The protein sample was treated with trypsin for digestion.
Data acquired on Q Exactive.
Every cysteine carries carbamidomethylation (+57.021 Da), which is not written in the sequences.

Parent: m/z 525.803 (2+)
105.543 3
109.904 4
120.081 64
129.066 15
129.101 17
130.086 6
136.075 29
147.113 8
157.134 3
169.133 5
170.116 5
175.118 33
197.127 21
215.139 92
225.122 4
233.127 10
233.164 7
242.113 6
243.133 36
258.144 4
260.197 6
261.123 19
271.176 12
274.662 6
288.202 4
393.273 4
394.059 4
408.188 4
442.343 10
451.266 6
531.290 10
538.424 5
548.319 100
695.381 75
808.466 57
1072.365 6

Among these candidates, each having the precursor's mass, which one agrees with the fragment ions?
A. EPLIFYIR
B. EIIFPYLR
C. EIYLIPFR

The answer is B.

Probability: 0.99
Matched peaks: 120.081 immonium F, 136.075 immonium Y, 175.118 y1, 215.139 a2, 225.122 b2-H2O, 233.127 PY-CO internal, 243.133 b2, 261.123 PY internal, 271.176 y2-NH3, 274.662 y4 2+, 288.202 y2, 408.188 FPY internal, 451.266 y3, 531.290 y4-NH3, 548.319 y4, 695.381 y5, 808.466 y6